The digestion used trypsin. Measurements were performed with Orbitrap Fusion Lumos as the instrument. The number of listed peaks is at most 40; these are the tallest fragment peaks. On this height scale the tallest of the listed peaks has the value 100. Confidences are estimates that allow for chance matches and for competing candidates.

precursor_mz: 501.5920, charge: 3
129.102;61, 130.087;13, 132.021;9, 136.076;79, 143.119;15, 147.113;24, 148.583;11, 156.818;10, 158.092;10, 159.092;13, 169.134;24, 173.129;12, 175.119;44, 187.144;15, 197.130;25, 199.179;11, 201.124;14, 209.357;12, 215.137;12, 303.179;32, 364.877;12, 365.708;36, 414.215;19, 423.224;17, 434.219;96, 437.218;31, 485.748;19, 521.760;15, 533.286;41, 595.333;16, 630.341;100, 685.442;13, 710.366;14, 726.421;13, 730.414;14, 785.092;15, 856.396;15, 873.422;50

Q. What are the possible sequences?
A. YRKFYDPVMGAR [0.99]

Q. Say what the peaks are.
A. 630.34 = y6, 434.22 = y4, 136.08 = Imm-Y, 873.42 = b6, 175.12 = y1, 533.29 = y5, 303.18 = y3, 437.22 = b6(2+), 197.13 = int PV, 169.13 = int PV-CO, 485.75 = b7(2+), 595.33 = b4, 856.40 = b6-NH3, 158.09 = y1-NH3

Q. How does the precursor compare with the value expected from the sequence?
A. Using the theoretical m/z of 501.5906, one obtains an error of +2.8 ppm.

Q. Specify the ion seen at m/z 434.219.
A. The peak at m/z 434.219 is y4: the last 4 residues (MGAR), charge 1+.

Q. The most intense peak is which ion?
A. m/z 630.341: y6, the last 6 residues (PVMGAR), charge 1+.